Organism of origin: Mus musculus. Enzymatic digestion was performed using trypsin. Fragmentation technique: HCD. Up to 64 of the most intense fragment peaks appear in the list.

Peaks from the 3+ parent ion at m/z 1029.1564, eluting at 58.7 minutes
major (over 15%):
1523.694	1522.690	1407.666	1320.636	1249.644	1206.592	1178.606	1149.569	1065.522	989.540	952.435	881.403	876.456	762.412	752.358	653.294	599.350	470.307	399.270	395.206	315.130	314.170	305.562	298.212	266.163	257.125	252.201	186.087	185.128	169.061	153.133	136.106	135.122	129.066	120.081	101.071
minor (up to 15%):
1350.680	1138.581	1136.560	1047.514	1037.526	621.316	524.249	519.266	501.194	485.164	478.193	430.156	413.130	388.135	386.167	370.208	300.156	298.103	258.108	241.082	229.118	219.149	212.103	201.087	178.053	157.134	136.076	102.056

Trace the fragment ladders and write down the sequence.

Taking the precursor at m/z 1029.1564 with its charge of 3+, we get a neutral mass of 3084.447 Da.

y series, C-terminal end first, starting from the mass of water plus a proton (19.018):
y1 153.133: +134.115 = K(+6.02)
y2 252.201: +99.068 = V
y3 399.270: +147.069 = F
y4 470.307: +71.037 = A
y5 599.350: +129.043 = E
y6 762.412: +163.062 = Y
y7 876.456: +114.044 = N
y8 989.540: +113.084 = L/I
y9 1149.569: +160.029 = C(+57.02)
y10 1206.592: +57.023 = G
y11 1320.636: +114.044 = N
y12 1407.666: +87.030 = S
y13 1522.690: +115.024 = D
Taking the last y ion from MH+ leaves 1562.76 = residues not identified by this step

Reading the b ions from the N-terminus, with a proton (1.007) as the start:
b2 266.163: +265.156 = a mass that would fit H + K
b3 395.206: +129.043 = E
b4 524.249: +129.043 = E
b5 653.294: +129.045 = E
b6 752.358: +99.064 = V
b7 881.403: +129.045 = E
b8 952.435: +71.032 = A
b9 1065.522: +113.087 = L/I
b10 1178.606: +113.084 = L/I
b11 1249.644: +71.038 = A

Across the two ladders, b 1249.644 to the complement of y 1522.690: 314.13 = a mass that would fit Q + W

That gives [gap 265.156]EEEVEALLA[gap 314.13]DSNGC[Carbamidomethyl]LNYEAFVK[Label:13C(6)]; these steps do not settle the rest. L stands for leucine or isoleucine, which have the same mass.

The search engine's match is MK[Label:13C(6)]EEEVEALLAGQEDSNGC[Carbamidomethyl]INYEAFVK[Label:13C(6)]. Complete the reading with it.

MK[Label:13C(6)] accounts for the 265.156 gap (calc. 265.156).
GQE accounts for the 314.13 gap (calc. 314.123).
Calculated mass 3084.446 Da; observed 3084.447 Da.

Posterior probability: 0.99
Interpreted peaks: y7 876.46; b9 1065.52; y4 470.31; y1 153.13; y1-H2O 135.12; y2 252.20; y10 1206.59; y3 399.27; b8 952.44; y8 989.54; y5 599.35; y6 762.41; int(GQ) 186.09; b10 1178.61; b6 752.36; imm Q 101.07; y1-NH3 136.11; b7 881.40; int(AL) 185.13; b11 1249.64; y11 1320.64; y12 1407.67; y9 1149.57; int(AGQ) 257.13; imm F 120.08; y13 M+1 1523.69; int(EAL) 314.17; y13 1522.69; b2 266.16; int(AG) 129.07; int(GQE) 315.13; int(ALL) 298.21; b3 395.21; b5 653.29; int(EV) 229.12; int(EA) 201.09; int(GQED) 430.16; imm E 102.06; b4 524.25; int(VEA) 300.16; int(EEE) 388.14; int(NYEA) 478.19; int(QE) 258.11; imm Y 136.08; int(LAGQ) 370.21; a9 1037.53; int(AGQE) 386.17; b9-H2O 1047.51; int(AL-CO) 157.13